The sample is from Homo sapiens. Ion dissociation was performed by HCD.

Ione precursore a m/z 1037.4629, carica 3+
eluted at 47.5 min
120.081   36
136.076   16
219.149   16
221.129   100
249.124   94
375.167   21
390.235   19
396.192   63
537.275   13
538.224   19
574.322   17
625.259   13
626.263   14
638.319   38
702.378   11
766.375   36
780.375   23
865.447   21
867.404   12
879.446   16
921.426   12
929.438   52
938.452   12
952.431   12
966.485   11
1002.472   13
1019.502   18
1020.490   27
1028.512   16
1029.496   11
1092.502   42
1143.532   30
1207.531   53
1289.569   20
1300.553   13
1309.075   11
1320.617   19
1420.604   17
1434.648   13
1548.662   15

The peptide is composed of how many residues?
Residues: 26.

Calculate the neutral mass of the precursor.
3109.367 Da, obtained as 3 × (m/z − 1.00728).

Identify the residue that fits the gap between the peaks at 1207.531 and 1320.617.
Here the gap is 113.086, a match for leucine or isoleucine (L/I) with its residue mass of 113.084.

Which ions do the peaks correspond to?
- 390.235: y4
- 537.275: y5
- 638.319: y6
- 766.375: y7
- 929.438: y8
- 1092.502: y9
- 1207.531: y10
- 1320.617: y11
- 1434.648: y12
- 249.124: b2
- 396.192: b3
- 1289.569: b11
- 1420.604: b12
- 1548.662: b13
- 952.431: b16(2+)
- 574.322: y6-CH4SO
- 702.378: y7-CH4SO
- 865.447: y8-CH4SO
- 1028.512: y9-CH4SO
- 1143.532: y10-CH4SO
- 221.129: a2
- 120.081: Imm-F
- 136.076: Imm-Y

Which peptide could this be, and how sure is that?
TFFVGNPEHMEMQQNLDYYQTM(ox)SGVK (99%)